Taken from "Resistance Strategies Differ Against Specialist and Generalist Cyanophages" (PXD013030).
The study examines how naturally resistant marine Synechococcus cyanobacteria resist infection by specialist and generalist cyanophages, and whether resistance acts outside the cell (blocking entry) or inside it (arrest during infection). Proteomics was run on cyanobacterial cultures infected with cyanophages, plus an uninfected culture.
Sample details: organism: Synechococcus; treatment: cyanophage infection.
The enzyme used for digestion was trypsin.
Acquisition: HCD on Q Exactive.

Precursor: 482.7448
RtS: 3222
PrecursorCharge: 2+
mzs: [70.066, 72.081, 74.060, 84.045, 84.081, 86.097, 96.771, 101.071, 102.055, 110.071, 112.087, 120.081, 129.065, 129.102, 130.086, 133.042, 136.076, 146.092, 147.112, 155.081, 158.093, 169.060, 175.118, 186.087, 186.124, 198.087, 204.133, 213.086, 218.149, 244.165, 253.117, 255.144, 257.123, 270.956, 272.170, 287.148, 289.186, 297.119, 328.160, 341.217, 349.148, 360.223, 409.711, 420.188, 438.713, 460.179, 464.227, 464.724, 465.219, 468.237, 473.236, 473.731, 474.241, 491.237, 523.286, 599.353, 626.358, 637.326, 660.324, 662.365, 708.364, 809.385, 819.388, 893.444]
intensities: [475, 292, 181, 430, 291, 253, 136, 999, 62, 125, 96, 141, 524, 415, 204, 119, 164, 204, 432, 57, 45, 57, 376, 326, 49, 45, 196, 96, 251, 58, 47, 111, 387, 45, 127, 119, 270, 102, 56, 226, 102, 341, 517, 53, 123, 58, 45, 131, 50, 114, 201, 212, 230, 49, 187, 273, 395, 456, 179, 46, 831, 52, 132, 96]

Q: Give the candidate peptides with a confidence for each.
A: AGQANYAAAK
Confidence in the match: very strong
Other possibilities: nothing close

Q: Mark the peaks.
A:
84.045: imm. Q-NH3
84.081: imm. K-NH3
101.071: a2
129.065: b2
129.102: y1-H2O
130.086: y1-NH3
136.076: imm. Y
147.112: y1
158.093: internal-GQ-CO
186.087: internal-GQ
218.149: y2
257.123: b3
289.186: y3
328.160: b4
349.148: internal-ANY
360.223: y4
420.188: internal-ANYA
438.713: y9-NH3(2+)
523.286: y5
637.326: y6
708.364: y7
819.388: y8-NH3
893.444: y9

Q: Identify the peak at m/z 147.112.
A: The peak at m/z 147.112 comes from y1, that is, the last residue (K), charge 1+.